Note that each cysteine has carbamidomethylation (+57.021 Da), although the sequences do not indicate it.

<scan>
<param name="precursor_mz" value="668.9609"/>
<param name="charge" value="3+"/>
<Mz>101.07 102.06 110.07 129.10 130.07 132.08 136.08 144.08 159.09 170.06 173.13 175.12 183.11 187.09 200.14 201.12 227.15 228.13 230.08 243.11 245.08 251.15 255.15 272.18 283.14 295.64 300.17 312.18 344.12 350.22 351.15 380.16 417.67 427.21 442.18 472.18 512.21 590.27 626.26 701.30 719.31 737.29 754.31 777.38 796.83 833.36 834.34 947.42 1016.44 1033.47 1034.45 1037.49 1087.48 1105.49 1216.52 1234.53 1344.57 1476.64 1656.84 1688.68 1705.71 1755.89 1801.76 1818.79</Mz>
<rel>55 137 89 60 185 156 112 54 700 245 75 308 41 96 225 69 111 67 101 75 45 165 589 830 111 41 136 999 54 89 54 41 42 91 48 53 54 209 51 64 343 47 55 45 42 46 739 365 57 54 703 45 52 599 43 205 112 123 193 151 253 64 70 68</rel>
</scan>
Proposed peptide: WLNDNQEASLDEYN[Deamidated]HR
Estimated probability: 99%
PTMs: deamidation on N14
Calculated mass: 2003.8609 Da
Precursor mass error: -0.0 ppm
Explained intensity: 76%
Cleavages seen: 13 of 15
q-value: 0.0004
From protein: Heat shock protein 70 (Tb11.01.3110, Q383E5)
Observed mass: 2003.861 Da
Order not shown by the fragments: N3-D4, N5-Q6
Fragment matches:
101.07 → imm Q
102.06 → imm E
110.07 → imm H
136.08 → imm Y
159.09 → imm W
173.13 → SL-CO internal
175.12 → y1
183.11 → SL-H2O internal
201.12 → SL internal
228.13 → LN internal
230.08 → ND internal
243.11 → NQ internal
245.08 → DE internal
272.18 → a2
295.64 → y4^2
300.17 → b2
312.18 → y2
344.12 → NDN internal
351.15 → y5-H2O^2
417.67 → y6^2
427.21 → y3
472.18 → NDNQ internal
512.21 → b4-NH3
590.27 → y4
626.26 → b5-NH3
701.30 → y5-H2O
719.31 → y5
754.31 → b6-NH3
834.34 → y6
947.42 → y7
1016.44 → y8-H2O
1034.45 → y8
1087.48 → y9-H2O
1105.49 → y9
1216.52 → y10-H2O
1234.53 → y10
1344.57 → y11-H2O
1476.64 → y12
1688.68 → y14-NH3
1705.71 → y14
1801.76 → y15-NH3
1818.79 → y15

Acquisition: Sample origin: Trypanosoma brucei. The sample: material: cells; time: bloodstream form. The proteins underwent trypsin digestion. MS instrument: Q Exactive. Fragments with a clear isotope pattern were recalculated as singly charged ions.